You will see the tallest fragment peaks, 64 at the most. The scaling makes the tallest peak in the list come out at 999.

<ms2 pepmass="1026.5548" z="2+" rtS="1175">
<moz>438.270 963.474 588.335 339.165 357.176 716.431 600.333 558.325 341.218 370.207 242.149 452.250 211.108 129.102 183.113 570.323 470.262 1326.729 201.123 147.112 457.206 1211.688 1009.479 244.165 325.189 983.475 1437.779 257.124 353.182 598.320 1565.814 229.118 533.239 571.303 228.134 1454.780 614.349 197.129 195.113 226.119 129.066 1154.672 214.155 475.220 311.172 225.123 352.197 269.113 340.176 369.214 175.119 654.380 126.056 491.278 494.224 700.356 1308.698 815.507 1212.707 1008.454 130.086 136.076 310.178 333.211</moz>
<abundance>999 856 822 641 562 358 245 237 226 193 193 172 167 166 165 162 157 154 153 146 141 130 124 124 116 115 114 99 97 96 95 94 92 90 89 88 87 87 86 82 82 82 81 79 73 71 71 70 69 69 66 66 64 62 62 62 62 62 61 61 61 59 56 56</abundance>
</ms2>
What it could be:
  EVQLQQSGPELVK[Carboxymethyl]PGASVK, fair
Annotation: 129.102: y1-H2O; 130.086: y1-NH3; 147.112: y1; 201.123: a2; 211.108: b2-H2O; 226.119: internal PGA; 229.118: b2; 333.211: y3; 339.165: b3-H2O; 341.218: internal VQL; 357.176: b3; 370.207: internal QLQ; 452.250: b4-H2O; 470.262: b4; 558.325: y6; 570.323: a5; 598.320: b5; 1308.698: b12; 1326.729: y13; 1437.779: y14-NH3; 1454.780: y14; 1565.814: y15-NH3

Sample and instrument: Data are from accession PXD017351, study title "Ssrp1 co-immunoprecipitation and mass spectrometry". Organism: Mus musculus. Sample conditions: strain: E14 embryonic stem cells; material: cells; treatment: control: 3HA tag only (empty pCAG-3HA); extract: anti-HA immunoprecipitation. The peptides come from proteins digested with trypsin. The measurements used Q Exactive as the mass spectrometer and HCD for fragmentation.